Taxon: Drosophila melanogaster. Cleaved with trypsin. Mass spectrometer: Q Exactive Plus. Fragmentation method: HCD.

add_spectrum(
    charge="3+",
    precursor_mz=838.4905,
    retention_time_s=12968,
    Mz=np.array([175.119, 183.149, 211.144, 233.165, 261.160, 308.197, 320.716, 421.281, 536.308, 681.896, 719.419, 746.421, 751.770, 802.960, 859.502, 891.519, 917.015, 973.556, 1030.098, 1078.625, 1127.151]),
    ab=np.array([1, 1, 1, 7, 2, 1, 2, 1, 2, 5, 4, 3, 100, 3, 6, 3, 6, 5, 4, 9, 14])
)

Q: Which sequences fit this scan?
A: FIPPLLDLLEPALQSPEPVLRR, 99%

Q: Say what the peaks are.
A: y1 = 175.119, a2 = 233.165, b2 = 261.160, int(IPP) = 308.197, y5^2 = 320.716, int(IPPL) = 421.281, int(PPLLD) = 536.308, y12^2 = 681.896, y19^3 = 719.419, y13^2 = 746.421, y20^3 = 751.770, y14^2 = 802.960, y15^2 = 859.502, y16^2 = 917.015, y17^2 = 973.556, y18^2 = 1030.098, y19^2 = 1078.625, y20^2 = 1127.151